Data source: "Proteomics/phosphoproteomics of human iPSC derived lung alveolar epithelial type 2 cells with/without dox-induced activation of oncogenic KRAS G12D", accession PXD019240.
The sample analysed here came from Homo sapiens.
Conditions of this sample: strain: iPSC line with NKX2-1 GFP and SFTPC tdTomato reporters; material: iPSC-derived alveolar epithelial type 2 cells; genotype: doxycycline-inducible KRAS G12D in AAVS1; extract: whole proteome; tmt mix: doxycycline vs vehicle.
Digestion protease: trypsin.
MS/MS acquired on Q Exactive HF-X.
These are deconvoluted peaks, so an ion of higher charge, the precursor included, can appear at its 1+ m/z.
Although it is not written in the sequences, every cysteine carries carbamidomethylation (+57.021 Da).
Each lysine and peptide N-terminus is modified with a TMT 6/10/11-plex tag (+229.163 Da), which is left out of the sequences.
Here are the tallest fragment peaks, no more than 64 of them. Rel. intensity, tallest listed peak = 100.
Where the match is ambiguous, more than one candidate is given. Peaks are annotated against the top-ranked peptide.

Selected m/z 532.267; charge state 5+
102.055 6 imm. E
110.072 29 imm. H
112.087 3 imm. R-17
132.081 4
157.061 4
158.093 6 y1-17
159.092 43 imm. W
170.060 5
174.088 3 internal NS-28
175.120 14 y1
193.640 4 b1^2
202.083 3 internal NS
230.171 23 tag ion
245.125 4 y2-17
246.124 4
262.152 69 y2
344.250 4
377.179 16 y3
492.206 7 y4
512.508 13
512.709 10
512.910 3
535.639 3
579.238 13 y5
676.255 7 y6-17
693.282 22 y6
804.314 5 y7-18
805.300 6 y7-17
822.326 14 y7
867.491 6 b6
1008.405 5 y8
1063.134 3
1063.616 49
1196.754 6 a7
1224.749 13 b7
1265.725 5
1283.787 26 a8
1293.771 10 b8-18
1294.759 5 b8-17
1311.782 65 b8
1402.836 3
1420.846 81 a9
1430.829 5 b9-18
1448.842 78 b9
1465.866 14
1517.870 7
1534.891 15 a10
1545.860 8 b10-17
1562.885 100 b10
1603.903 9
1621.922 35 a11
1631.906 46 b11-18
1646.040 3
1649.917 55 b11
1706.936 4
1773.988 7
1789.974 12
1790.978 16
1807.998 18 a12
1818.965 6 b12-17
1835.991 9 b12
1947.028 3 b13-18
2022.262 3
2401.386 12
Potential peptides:
1) RPSPAEKSHNSWENSDDSR	99%
Mods: only the fixed ones | Formula: C105[13C]8H175N33[15N]2O39 | Backbone bonds with an ion: 14 of 18 | Species: Homo sapiens | Order taken from the database: P2-E6